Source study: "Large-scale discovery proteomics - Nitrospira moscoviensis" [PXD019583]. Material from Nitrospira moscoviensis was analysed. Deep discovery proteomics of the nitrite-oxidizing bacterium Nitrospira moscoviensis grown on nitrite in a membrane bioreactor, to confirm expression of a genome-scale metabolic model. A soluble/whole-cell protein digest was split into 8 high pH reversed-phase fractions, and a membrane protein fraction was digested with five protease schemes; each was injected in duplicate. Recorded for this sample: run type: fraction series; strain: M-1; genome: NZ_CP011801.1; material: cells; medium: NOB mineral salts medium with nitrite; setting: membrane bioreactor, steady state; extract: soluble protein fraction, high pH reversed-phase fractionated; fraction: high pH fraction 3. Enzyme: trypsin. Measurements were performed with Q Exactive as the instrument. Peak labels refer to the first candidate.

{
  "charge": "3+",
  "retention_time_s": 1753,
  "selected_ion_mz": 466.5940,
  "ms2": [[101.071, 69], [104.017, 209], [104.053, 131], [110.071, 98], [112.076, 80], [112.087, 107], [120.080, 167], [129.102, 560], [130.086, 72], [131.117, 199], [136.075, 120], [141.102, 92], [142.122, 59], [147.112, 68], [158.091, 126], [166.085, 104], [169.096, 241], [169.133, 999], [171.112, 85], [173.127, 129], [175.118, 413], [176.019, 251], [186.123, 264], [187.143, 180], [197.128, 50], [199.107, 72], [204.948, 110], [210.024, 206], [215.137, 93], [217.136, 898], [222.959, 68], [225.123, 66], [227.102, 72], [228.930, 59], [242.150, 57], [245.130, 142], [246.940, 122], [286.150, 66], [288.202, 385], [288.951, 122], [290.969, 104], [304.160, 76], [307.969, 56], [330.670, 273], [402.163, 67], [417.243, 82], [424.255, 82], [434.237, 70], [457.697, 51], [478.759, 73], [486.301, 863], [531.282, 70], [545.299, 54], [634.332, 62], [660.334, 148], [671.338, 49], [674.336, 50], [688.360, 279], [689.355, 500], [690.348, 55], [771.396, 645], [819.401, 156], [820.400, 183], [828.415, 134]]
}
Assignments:
175.118	y1 +R
304.160	y2 +E
417.243	y3 +I
545.299	y4 +Q
674.336	y5 +E
771.396	y6 +P
478.759	y7++ +K(cam)
242.150	b2 +IQ
158.091	y1-NH3
286.150	y2-H2O
634.332	y10-NH3++
225.123	b2-NH3
424.255	b4-H2O
101.071	imm Q
112.087	imm R-NH3
Possible identities:
* IQSLK(cam)PEQIER	0.35
Precursor neutral mass: 1396.760 Da